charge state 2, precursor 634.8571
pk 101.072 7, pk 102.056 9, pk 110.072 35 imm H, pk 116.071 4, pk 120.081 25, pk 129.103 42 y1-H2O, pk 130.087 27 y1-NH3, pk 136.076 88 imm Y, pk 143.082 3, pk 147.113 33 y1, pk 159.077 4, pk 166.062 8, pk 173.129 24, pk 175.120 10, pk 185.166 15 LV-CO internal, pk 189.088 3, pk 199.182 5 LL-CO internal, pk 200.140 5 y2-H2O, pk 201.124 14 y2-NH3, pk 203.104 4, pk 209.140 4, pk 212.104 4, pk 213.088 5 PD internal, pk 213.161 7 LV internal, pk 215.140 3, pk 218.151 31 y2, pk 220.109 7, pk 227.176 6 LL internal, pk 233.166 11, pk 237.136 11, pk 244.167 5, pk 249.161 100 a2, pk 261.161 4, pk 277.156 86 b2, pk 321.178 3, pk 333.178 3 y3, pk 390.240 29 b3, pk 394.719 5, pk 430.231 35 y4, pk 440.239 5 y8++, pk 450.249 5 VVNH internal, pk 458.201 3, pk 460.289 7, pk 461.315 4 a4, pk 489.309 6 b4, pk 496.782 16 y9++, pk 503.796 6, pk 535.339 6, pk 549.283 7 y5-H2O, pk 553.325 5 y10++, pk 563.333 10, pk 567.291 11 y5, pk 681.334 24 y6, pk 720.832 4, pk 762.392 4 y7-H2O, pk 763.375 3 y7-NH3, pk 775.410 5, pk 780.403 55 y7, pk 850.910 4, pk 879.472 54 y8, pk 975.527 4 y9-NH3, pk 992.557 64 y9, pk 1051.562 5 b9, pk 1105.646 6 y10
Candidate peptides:
#1 YLLVVNHPDAK | 0.99
Modified residues: none | Molecular formula: C59H93N15O16 | Theoretical neutral mass: 1267.6925 Da | Explained intensity: 81% | Protein: Serum paraoxonase/arylesterase 1 (PON1, P27169) | Position in protein: 128-138 | Taxon: Homo sapiens | Measured neutral mass: 1267.700 Da | Order not fixed by the main ion series: none

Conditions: The sample under study is from Homo sapiens. Recorded for this sample: material: blood plasma; clinical group: obesity; extract: undepleted plasma digest. Peptide fragmentation: HCD.